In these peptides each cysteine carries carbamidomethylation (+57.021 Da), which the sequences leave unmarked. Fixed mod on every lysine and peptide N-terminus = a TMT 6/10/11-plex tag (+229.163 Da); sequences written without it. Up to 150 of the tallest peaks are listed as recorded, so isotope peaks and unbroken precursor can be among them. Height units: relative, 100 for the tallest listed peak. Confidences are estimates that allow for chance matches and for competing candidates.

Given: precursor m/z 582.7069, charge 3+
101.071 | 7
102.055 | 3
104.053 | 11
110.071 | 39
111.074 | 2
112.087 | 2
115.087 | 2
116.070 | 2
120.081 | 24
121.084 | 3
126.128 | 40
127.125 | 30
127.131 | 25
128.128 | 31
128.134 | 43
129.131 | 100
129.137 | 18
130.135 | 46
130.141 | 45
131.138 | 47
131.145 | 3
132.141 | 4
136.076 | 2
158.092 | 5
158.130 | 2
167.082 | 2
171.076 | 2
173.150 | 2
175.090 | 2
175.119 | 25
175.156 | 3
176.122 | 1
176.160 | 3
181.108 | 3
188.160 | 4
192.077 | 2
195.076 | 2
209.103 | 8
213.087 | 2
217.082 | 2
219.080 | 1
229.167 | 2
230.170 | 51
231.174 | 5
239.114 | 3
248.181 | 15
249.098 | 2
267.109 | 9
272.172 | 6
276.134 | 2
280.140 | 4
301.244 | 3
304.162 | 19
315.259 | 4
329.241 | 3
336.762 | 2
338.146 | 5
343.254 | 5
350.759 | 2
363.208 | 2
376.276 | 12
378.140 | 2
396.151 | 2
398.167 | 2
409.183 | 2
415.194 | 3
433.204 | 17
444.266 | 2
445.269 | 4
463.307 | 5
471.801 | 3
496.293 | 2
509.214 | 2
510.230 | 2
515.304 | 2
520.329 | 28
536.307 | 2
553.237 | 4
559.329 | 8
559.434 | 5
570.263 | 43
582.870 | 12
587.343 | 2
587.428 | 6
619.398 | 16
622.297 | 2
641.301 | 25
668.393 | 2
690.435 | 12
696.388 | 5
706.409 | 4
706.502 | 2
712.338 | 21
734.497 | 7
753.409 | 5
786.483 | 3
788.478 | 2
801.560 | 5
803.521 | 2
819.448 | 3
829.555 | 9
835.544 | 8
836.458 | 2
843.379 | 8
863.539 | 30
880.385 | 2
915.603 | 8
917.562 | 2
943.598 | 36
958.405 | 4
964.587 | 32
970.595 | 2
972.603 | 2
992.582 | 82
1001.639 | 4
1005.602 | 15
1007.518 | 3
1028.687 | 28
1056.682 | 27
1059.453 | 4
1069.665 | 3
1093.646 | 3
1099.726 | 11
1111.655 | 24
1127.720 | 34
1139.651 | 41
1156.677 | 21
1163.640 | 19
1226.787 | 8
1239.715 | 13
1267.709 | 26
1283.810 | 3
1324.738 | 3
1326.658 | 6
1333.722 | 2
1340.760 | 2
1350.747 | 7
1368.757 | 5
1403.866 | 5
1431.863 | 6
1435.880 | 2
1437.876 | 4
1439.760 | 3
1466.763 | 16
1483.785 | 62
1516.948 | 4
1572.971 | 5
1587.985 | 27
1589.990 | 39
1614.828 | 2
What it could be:
1. IKENLAVGSK: high
Mods: only the fixed ones
Formula: C70[13C]12H143N16[15N]3O21
Calculated monoisotopic mass: 1745.1020 Da
Taxon: Homo sapiens
Observed mass: 1745.099 Da
Ion assignments: {"129.131": "tag reporter", "230.170": "whole tag", "131.138": "tag reporter", "130.135": "tag reporter", "130.141": "tag reporter", "128.134": "tag reporter", "126.128": "tag reporter", "943.598": "b4", "1127.720": "b6", "128.128": "tag reporter", "127.125": "tag reporter", "1028.687": "a5", "520.329": "y3", "1056.682": "b5", "127.131": "tag reporter", "129.137": "tag reporter", "619.398": "y4", "376.276": "y1", "690.435": "y5", "1099.726": "a6", "829.555": "b3", "1226.787": "b7", "915.603": "a4", "343.254": "b1", "231.174": "whole tag 13C", "801.560": "a3", "1403.866": "y9", "463.307": "y2", "315.259": "a1", "132.141": "tag reporter 13C", "102.055": "imm. E", "131.145": "tag reporter", "1283.810": "b8", "917.562": "y7", "803.521": "y6", "350.759": "b2^2+"}

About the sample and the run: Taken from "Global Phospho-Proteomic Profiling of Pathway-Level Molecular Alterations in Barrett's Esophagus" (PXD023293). Organism(s): Homo sapiens. Peptides were generated by digestion with trypsin. Instrument used: Q Exactive HF-X. Processing: isotope clusters collapsed and converted to charge 1; other peaks left as measured.